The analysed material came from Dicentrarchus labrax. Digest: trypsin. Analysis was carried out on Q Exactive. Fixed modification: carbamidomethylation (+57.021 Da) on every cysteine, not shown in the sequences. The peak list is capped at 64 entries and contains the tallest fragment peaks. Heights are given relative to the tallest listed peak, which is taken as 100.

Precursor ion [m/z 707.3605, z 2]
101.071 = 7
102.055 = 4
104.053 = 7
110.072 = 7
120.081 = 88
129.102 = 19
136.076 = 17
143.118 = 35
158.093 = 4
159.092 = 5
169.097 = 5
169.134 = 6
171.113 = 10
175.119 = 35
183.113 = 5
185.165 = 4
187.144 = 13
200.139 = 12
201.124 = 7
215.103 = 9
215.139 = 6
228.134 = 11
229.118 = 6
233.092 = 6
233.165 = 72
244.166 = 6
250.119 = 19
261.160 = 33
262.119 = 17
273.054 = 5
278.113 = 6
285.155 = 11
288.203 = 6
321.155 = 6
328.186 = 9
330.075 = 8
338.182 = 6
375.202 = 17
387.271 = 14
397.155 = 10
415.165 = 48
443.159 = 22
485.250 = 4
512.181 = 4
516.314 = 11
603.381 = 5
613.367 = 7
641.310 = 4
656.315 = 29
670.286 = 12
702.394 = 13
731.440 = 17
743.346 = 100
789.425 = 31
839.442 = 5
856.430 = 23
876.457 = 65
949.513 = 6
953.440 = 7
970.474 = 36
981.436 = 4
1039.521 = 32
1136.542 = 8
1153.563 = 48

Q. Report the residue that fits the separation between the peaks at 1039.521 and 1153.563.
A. A residue mass of 114.043, that of asparagine (N), matches the observed gap of 114.042.

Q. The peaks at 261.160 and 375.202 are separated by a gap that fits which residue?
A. Gap of 114.042 observed, consistent with residue mass 114.043 for asparagine (N).

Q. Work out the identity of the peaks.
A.
imm(E) 102.055
imm(F) 120.081
imm(Y) 136.076
y1-NH3+ 158.093
imm(W) 159.092
y1+ 175.119
internal EV-CO 201.124
internal EV 229.118
a2+ 233.165
internal NY-CO 250.119
b2+ 261.160
internal FN 262.119
internal NY 278.113
y2+ 288.203
b3+ 375.202
y3+ 387.271
y4+ 516.314
y5+ 702.394
y6+ 789.425
y7+ 876.457
y8+ 1039.521
y9-NH3+ 1136.542
y9+ 1153.563

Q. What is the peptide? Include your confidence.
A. LFNYSSWEVLR
Match confidence: very strong, 99%
Next best: none

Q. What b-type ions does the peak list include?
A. b2 and b3.

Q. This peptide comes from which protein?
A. 1,4-alpha-glucan branching enzyme (gbe1b, A0A8C4IFP1), residues 312 to 322.

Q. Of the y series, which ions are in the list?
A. y1, y2, y3, y4, y5, y6, y7, y8 and y9.